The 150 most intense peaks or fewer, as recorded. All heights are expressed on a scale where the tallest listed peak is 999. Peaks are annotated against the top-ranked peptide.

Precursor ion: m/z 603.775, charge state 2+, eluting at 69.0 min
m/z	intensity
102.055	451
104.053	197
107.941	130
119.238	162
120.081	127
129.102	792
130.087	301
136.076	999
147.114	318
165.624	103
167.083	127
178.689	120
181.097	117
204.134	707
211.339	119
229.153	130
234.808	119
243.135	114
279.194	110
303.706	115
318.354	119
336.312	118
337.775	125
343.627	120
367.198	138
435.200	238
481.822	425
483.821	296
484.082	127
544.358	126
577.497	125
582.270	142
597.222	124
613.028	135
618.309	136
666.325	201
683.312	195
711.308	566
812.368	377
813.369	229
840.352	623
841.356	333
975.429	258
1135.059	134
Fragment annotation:
m/z 147.114: y1 +K
m/z 204.134: y2 +G
m/z 367.198: y3 +Y
m/z 435.200: b3 +RDY
m/z 582.270: b4 +F
m/z 711.308: b5 +E
m/z 840.352: b6 +E
m/z 129.102: y1-H2O
m/z 130.087: y1-NH3
m/z 683.312: a5
m/z 102.055: imm E
m/z 120.081: imm F
m/z 136.076: imm Y
m/z 841.356: b6 isotope
Match: RDYFEEYGK (confident, 99%)
Modifications: none | Calculated monoisotopic mass: 1205.5353 Da | Matched intensity: 55% | Bonds covered: 6 of 8 | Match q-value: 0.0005 | Protein: Heterogeneous nuclear ribonucleoproteins A2/B1 (HNRNPA2B1, P22626) | Location: 129-137 | Protein's organism: Homo sapiens | Neutral mass: 1205.535 Da | Residues whose order the peaks leave open: R1-Y3

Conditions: Sample source (organism): Homo sapiens. Recorded for this sample: material: peripheral blood mononuclear cells; clinical group: acute myeloid leukemia; extract: HLA-bound peptides (immunoprecipitation). The experiment did not involve protease digestion of the sample. Method used for fragmentation: HCD.